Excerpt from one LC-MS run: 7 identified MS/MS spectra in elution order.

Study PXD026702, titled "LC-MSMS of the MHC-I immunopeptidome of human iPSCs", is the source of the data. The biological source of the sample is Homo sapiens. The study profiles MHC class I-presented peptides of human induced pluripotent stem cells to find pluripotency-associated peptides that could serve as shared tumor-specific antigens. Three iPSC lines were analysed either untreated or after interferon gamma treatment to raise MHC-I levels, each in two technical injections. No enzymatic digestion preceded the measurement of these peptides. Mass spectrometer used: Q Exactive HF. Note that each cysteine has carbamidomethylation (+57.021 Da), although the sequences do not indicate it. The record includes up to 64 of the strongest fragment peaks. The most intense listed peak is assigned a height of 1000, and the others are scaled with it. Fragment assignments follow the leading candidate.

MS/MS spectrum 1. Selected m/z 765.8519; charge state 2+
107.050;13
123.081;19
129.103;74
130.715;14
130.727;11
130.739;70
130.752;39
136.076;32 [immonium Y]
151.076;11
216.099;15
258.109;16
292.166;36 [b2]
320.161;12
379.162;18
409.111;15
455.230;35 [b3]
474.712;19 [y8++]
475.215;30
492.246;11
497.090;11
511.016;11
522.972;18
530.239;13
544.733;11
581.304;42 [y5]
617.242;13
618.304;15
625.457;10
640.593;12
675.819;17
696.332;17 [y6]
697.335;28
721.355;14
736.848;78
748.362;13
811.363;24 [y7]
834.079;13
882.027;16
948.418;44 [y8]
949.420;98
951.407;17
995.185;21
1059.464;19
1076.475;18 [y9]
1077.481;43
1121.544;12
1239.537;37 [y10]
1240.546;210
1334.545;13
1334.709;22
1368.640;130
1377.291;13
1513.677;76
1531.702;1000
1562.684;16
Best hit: YKYQHDDGRVSY (0.90)

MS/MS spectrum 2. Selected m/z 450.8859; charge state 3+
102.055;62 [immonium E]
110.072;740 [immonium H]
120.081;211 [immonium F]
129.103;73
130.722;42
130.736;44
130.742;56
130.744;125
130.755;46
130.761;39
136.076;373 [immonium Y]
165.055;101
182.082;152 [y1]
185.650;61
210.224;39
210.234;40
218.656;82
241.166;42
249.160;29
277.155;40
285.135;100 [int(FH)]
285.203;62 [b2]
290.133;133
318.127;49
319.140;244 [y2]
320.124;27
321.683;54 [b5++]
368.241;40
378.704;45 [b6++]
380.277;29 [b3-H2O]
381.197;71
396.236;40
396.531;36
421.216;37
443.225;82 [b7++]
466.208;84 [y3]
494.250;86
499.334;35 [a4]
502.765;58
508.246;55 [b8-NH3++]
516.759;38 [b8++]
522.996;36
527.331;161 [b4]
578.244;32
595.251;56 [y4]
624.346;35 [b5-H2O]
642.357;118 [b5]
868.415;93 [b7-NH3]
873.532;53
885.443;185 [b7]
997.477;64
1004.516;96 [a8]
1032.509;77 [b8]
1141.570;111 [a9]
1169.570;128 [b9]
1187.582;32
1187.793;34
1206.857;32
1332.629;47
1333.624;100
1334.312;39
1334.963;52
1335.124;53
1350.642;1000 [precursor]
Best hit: RKIEDNEFHY (0.99)

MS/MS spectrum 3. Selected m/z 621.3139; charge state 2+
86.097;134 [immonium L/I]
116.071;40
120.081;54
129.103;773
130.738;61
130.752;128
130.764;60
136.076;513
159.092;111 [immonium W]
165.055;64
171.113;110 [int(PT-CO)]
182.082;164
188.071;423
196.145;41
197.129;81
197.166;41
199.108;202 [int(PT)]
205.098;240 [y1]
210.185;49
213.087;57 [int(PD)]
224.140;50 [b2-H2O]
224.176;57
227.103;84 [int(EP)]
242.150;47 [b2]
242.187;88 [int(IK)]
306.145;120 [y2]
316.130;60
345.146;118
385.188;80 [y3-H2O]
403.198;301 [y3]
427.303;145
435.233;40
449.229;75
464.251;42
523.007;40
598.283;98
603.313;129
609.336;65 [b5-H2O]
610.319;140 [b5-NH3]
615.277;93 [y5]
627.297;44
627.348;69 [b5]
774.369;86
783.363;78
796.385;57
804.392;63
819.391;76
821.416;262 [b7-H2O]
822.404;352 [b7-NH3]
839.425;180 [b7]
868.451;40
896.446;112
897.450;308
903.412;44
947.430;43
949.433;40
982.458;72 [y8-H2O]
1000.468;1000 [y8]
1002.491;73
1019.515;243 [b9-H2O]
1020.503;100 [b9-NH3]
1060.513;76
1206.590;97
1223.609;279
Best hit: QIKQEPDPTW (0.99)

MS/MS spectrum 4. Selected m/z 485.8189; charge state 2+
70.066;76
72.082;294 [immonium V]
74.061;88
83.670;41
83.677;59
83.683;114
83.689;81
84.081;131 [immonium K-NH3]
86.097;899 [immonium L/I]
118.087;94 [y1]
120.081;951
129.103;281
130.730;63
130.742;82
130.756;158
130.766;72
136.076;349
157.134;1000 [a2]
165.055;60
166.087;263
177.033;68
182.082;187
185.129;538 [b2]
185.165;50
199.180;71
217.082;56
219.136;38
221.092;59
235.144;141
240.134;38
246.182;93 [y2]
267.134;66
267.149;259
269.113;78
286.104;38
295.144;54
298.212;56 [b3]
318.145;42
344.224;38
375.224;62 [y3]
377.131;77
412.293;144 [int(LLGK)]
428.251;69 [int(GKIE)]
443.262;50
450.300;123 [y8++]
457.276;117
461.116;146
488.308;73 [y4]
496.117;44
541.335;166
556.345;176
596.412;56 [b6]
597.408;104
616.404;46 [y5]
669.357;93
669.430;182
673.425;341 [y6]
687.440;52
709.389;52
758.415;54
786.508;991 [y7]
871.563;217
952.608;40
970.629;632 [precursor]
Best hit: ALLGKIEKV (0.99)

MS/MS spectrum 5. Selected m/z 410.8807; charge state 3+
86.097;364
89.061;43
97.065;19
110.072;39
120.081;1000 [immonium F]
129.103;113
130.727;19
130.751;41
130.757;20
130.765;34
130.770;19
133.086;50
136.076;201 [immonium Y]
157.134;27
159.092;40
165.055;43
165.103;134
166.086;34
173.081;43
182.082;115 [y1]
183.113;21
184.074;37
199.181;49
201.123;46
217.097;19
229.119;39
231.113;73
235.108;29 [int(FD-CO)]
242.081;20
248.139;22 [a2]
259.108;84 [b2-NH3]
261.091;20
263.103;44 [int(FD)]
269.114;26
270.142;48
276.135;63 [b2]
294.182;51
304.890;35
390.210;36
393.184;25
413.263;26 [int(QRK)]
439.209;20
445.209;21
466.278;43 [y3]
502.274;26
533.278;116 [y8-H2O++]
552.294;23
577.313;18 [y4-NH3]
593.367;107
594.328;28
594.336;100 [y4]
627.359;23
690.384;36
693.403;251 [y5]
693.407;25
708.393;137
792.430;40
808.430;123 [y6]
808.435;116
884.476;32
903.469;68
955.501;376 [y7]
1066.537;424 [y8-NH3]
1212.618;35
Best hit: FQFDVQRKY (0.99)

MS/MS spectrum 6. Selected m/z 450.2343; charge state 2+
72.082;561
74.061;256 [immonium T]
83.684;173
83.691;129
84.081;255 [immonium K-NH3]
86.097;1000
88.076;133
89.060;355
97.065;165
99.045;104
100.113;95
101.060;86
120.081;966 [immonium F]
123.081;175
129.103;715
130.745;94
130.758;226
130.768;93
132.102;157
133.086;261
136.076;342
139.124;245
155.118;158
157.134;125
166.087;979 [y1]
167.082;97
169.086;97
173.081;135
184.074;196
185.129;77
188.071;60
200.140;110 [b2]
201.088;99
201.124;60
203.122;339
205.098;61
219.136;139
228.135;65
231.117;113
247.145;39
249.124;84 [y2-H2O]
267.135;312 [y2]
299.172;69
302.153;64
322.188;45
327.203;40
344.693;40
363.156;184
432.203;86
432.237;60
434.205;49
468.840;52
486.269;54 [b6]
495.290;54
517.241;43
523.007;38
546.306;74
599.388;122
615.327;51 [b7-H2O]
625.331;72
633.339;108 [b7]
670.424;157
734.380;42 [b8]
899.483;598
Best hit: AKAASGFTF (0.99)

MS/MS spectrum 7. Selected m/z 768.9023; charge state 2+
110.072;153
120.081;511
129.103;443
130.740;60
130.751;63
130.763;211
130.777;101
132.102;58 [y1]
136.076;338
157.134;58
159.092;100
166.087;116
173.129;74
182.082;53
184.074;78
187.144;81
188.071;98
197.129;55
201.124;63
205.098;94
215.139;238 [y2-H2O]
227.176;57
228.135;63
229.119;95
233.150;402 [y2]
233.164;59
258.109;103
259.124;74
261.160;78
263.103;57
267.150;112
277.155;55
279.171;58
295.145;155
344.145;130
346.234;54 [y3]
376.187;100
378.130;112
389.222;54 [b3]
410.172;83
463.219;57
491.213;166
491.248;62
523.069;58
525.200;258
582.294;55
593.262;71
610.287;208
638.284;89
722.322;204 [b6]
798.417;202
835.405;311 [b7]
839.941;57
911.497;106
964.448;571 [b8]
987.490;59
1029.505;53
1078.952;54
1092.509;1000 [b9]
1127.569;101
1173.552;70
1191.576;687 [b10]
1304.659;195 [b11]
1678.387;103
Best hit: KM[Oxidation]ISMDIEQVITL (0.85); alternatively KMISM[Oxidation]DIEQVITL (0.15)
The fragments leave the site open.